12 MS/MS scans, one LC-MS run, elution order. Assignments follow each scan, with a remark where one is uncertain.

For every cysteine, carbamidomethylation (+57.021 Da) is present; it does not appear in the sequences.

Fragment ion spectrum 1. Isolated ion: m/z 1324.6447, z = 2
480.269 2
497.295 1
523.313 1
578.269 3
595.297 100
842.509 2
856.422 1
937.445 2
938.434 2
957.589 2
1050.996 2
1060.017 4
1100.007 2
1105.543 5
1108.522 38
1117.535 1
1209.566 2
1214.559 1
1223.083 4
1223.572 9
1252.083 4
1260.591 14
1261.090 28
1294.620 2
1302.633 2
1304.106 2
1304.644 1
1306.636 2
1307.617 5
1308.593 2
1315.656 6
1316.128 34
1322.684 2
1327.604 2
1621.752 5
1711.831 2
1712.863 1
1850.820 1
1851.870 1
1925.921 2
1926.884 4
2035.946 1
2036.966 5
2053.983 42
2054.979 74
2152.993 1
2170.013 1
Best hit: RVSHDPFAQQRPYENFQNTEGK
How sure: 90%
Modifications: none | Error: +8.3 ppm | Share of listed intensity explained: 64% | Bonds covered: 6 of 21 | From protein: Receptor-interacting serine/threonine-protein kinase 1 (RIPK1, Q13546)
Assigned peaks: {"480.269": "b4+", "578.269": "b5-NH3+", "595.297": "b5+", "856.422": "b14++", "937.445": "y8+", "1050.996": "b17++", "1214.559": "b20-NH3++", "1223.083": "b20++", "1304.644": "b11-H2O+", "1308.593": "y11-H2O+", "1316.128": "parent-NH3++", "1322.684": "b11+", "1711.831": "b14+", "2035.946": "y17-H2O+", "2036.966": "y17-NH3+", "2053.983": "y17+", "2054.979": "y17+ M+1"}

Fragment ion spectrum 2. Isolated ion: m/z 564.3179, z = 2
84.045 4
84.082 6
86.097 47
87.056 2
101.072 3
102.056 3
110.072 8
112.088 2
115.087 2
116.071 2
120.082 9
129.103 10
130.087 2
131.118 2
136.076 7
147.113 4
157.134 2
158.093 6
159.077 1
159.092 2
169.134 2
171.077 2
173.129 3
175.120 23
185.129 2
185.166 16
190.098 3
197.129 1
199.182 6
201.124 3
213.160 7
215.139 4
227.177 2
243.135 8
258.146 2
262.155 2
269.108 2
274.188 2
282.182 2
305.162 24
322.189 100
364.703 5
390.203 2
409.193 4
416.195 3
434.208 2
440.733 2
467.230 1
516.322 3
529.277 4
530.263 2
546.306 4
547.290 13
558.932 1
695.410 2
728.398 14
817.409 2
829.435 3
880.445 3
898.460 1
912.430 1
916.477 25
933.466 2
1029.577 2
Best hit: no confident match

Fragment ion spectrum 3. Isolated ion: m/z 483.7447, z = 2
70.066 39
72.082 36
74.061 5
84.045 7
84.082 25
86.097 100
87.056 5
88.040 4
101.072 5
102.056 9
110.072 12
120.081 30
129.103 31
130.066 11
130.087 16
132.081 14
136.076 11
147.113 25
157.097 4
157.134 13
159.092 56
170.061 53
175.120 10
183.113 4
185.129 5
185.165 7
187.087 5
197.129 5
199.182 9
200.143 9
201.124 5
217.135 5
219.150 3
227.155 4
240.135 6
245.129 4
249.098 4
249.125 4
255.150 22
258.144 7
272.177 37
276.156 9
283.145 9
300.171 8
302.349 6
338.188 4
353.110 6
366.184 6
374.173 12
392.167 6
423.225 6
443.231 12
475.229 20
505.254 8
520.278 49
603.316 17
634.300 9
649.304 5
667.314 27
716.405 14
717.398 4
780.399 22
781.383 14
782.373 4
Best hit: no confident match

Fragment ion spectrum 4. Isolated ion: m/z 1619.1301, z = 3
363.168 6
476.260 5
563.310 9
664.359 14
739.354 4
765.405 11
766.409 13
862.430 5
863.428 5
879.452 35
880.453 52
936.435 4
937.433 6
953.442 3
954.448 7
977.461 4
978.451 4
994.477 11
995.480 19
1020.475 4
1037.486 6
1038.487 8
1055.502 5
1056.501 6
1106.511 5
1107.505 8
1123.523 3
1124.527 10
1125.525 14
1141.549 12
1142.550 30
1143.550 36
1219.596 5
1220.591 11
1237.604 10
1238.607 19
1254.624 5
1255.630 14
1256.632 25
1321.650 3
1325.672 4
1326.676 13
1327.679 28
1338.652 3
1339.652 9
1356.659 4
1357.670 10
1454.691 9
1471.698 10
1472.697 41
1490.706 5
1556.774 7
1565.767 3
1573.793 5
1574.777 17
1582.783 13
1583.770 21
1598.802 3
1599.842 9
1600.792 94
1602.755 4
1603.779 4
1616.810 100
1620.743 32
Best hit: unknown

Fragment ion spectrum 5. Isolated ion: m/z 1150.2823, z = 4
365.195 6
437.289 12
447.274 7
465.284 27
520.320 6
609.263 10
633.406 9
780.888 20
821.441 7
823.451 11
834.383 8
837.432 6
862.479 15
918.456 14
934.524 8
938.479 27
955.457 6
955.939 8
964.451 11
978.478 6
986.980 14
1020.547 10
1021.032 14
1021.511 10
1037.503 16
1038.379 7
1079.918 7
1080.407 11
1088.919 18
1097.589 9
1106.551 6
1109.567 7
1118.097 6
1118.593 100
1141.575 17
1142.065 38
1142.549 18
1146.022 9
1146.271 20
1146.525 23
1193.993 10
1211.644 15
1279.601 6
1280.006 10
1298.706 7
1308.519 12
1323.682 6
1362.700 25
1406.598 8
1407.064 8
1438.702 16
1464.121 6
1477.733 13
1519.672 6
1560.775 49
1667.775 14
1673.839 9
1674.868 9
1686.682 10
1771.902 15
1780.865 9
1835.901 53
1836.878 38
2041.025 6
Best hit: no reliable match

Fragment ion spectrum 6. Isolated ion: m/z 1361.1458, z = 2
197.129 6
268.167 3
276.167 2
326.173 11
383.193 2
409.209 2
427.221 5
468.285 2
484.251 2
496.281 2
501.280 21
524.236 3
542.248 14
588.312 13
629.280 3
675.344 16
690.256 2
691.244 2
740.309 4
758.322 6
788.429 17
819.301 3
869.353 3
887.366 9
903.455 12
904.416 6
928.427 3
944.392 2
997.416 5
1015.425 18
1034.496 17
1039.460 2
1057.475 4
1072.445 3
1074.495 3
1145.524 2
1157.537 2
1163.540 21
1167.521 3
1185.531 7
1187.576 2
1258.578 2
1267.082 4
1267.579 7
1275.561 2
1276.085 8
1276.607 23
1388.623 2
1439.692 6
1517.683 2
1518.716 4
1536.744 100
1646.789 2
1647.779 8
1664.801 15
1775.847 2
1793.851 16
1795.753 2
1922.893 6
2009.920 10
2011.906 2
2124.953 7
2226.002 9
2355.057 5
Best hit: GIPVETDSEEQPYLEMDLSSPQTR
How sure: 99%
Modifications: none | Error: +10.4 ppm | Share of listed intensity explained: 78% | Bonds covered: 19 of 23 | From protein: Caspase-8 (CASP8, Q14790)
Assigned peaks: {"197.129": "int PV", "268.167": "b3+", "276.167": "y2+", "326.173": "int PVE", "427.221": "int PVET", "468.285": "a5+", "484.251": "y4-NH3+", "496.281": "b5+", "501.280": "y4+", "542.248": "int PVETD", "588.312": "y5+", "629.280": "int PVETDS", "675.344": "y6+", "788.429": "y7+", "903.455": "y8+", "928.427": "b9+", "1034.496": "y9+", "1039.460": "b10-H2O+", "1057.475": "b10+", "1145.524": "y10-H2O+", "1157.537": "a11+", "1163.540": "y10+", "1167.521": "b11-H2O+", "1185.531": "b11+", "1267.082": "y22-H2O++", "1267.579": "y22-NH3++", "1276.085": "y22++", "1439.692": "y12+", "1536.744": "y13+", "1646.789": "y14-H2O+", "1647.779": "y14-NH3+", "1664.801": "y14+", "1775.847": "y15-H2O+", "1793.851": "y15+", "1922.893": "y16+", "2009.920": "y17+", "2124.953": "y18+", "2226.002": "y19+", "2355.057": "y20+"}

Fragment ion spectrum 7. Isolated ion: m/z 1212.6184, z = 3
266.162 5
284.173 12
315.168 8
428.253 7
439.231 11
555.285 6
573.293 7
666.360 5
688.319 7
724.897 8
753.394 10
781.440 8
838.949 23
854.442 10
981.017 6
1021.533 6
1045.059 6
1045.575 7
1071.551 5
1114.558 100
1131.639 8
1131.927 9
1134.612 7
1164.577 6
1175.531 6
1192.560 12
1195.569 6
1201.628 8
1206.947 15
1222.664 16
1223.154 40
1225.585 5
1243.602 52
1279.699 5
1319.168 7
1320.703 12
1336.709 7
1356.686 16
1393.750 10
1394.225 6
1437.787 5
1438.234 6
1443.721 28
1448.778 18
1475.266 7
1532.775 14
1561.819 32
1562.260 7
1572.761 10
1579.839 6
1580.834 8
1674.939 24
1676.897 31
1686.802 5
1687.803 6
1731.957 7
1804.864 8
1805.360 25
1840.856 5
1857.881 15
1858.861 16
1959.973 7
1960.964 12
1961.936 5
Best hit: EDSKLDYNNIPTVVFSHPPIGTVGLTEDEAIHK
How sure: 60%
Assigned peaks: {"266.162": "y2-H2O+", "284.173": "y2+", "315.168": "int GTVG", "439.231": "int NNIP", "555.285": "b5-H2O+", "573.293": "b5+", "688.319": "b6+", "838.949": "y16++", "1175.531": "b10-NH3+", "1192.560": "b10+", "1206.947": "parent-NH3+++", "1222.664": "y23++", "1561.819": "y15-H2O+", "1579.839": "y15+", "1580.834": "y15+ M+1", "1676.897": "y16+", "1804.864": "b16-H2O+", "1959.973": "b17+", "1960.964": "b17+ M+1"}

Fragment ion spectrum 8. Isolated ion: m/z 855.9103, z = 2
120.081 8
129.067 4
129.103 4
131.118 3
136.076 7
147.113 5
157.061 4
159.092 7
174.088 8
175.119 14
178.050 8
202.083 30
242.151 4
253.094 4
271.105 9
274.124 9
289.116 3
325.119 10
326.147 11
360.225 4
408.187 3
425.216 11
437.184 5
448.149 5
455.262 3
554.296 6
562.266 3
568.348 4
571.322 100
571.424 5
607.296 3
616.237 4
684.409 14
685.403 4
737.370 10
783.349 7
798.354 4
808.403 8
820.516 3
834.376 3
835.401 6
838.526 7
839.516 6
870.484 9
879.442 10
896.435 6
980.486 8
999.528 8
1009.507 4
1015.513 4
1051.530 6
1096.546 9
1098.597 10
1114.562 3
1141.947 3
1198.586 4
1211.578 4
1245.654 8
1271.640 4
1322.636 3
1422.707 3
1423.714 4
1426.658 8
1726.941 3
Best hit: no confident match

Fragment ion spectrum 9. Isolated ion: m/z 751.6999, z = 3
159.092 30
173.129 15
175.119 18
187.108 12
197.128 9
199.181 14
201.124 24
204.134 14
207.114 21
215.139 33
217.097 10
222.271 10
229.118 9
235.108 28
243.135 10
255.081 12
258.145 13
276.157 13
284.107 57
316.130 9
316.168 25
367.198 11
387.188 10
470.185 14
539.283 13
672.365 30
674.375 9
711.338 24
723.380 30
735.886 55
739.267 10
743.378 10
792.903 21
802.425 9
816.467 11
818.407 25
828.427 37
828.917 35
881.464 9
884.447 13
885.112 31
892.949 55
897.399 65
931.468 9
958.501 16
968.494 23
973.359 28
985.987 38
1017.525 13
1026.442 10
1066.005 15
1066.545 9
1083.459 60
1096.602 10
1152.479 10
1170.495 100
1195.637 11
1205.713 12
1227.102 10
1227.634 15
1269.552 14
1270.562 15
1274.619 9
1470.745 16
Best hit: none found
Part of the spectrum fits: FSVSGEGEGDATYGK [z=2] - y2+ 204.134, b2+ 235.108, y3+ 367.198, y5+ 539.283, y9+ 897.399, y10+ 1026.442, y11+ 1083.459, y12+ 1170.495, y13+ 1269.552

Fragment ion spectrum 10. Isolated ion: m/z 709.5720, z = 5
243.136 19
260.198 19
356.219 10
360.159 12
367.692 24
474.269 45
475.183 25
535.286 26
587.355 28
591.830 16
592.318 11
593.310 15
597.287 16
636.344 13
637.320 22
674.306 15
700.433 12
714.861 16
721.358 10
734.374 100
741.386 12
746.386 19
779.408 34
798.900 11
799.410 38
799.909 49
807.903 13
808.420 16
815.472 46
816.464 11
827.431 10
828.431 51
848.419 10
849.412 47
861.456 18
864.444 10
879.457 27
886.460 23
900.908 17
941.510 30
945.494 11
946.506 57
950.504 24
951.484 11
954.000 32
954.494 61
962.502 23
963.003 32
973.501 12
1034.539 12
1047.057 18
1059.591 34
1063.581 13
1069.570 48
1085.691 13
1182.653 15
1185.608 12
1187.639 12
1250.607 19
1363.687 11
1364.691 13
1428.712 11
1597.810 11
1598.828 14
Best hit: FDKPGFTALAHPSSLTIGTTHGVFVLDPFDDLK
How sure: 90%
Modifications: none | Error: +4.2 ppm | Share of listed intensity explained: 30% | Bonds covered: 9 of 32 | From protein: Fucose-1-phosphate guanylyltransferase (FPGT, O14772)
Assigned peaks: {"260.198": "y2+", "360.159": "int DPF", "367.692": "y6++", "475.183": "int DPFD", "593.310": "b11++", "637.320": "y5+", "734.374": "y6+", "746.386": "b22+++", "779.408": "b23+++", "827.431": "b16-NH3++", "828.431": "b24+++", "849.412": "y7+", "861.456": "b25+++", "963.003": "b19-NH3++", "1185.608": "b11+"}

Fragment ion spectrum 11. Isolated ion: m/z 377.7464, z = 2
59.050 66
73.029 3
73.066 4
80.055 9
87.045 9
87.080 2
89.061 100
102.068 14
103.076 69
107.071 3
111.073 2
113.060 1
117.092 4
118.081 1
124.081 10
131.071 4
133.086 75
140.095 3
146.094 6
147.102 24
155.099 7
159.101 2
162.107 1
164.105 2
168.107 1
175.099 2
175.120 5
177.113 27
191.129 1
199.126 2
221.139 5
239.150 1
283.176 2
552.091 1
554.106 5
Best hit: no peptide assigned

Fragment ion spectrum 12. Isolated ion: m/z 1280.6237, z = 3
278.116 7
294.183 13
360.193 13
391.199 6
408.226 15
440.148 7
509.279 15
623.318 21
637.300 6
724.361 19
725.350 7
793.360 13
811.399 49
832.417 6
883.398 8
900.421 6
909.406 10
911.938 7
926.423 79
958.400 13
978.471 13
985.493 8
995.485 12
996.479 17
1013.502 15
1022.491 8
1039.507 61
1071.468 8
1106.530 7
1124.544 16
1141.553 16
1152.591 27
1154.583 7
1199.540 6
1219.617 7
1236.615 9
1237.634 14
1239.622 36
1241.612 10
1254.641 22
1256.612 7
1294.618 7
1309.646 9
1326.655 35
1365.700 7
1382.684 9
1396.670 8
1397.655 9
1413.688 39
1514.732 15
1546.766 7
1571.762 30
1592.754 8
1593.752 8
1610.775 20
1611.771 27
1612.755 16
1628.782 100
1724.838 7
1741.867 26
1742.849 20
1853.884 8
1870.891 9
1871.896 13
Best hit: YTIYNSTGIQIGAYNYM[+15.9949]EIGGTSSSLLDSTNTNFK
How sure: 90%
Modifications: oxidation on M17 | Error: +15.9 ppm | Share of listed intensity explained: 79% | Bonds covered: 22 of 34 | From protein: Receptor-interacting serine/threonine-protein kinase 1 (RIPK1, Q13546)
Assigned peaks: {"278.116": "int YN", "294.183": "y2+", "360.193": "b3-H2O+", "391.199": "y3-NH3+", "408.226": "y3+", "440.148": "int YM[+15.9949]E", "509.279": "y4+", "623.318": "y5+", "637.300": "b5-H2O+", "724.361": "y6+", "811.399": "y7+", "883.398": "b8-NH3+", "900.421": "b8+", "909.406": "y8-NH3+", "926.423": "y8+", "995.485": "b9-H2O+", "996.479": "b9-NH3+", "1013.502": "b9+", "1022.491": "y9-NH3+", "1039.507": "y9+", "1141.553": "b10+", "1152.591": "y10+", "1236.615": "b11-H2O+", "1239.622": "y11+", "1254.641": "b11+", "1294.618": "b12-NH3+", "1309.646": "y12-NH3+", "1326.655": "y12+", "1382.684": "b13+", "1396.670": "y13-NH3+", "1413.688": "y13+", "1514.732": "y14+", "1571.762": "y15+", "1610.775": "y16-H2O+", "1611.771": "y16-NH3+", "1628.782": "y16+", "1724.838": "y17-NH3+", "1741.867": "y17+", "1853.884": "y18-NH3+", "1870.891": "y18+", "1871.896": "y18+ M+1"}

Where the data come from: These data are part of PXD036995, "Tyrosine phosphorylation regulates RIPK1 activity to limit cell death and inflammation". The biological material was derived from Homo sapiens. Sample details: strain: HEK293T; material: cells; genotype: overexpression of Flag-tagged human RIPK1; treatment: anti-Flag pull-down of Flag-RIPK1; extract: anti-Flag immunoprecipitate, in-gel tryptic digest. Enzymatic digestion was performed using trypsin. The mass spectrometer used was Orbitrap Fusion, with HCD as the fragmentation method.